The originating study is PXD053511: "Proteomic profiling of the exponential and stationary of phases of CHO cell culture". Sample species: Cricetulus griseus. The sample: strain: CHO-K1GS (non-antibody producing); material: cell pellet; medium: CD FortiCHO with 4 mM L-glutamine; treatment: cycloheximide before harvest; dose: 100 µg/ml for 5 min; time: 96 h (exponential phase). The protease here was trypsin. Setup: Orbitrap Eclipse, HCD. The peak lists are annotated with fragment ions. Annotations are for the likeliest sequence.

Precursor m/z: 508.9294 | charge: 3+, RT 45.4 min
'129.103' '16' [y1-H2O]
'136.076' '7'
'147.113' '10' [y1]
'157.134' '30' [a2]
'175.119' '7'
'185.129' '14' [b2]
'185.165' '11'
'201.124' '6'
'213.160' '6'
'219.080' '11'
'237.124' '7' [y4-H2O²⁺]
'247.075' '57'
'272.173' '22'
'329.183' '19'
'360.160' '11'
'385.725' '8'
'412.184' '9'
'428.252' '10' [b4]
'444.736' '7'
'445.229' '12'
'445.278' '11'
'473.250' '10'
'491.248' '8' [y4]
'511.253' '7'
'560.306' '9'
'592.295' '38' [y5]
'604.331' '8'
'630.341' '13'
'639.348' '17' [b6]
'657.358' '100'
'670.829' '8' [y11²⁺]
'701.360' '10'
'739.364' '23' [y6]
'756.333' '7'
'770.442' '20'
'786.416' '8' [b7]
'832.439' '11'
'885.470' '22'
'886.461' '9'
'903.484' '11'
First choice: ALKDPNFFTNTEK
Certainty: confident, 99%
Formula: C69H105N17O22 | Calculated monoisotopic mass: 1523.7620 Da | Cleavages seen: 7 of 12 | Neutral mass: 1523.766 Da | Stretches of unproven order: A1-L2, K3-D4, P5-N6, N10-E12
Probably co-isolated: MDLPDAQVK, charge 2, m/z 508.76; its peaks: b2 247.08, b3 360.16, y4 445.28, y5 560.31, y6 657.36, y7 770.44, y8 885.47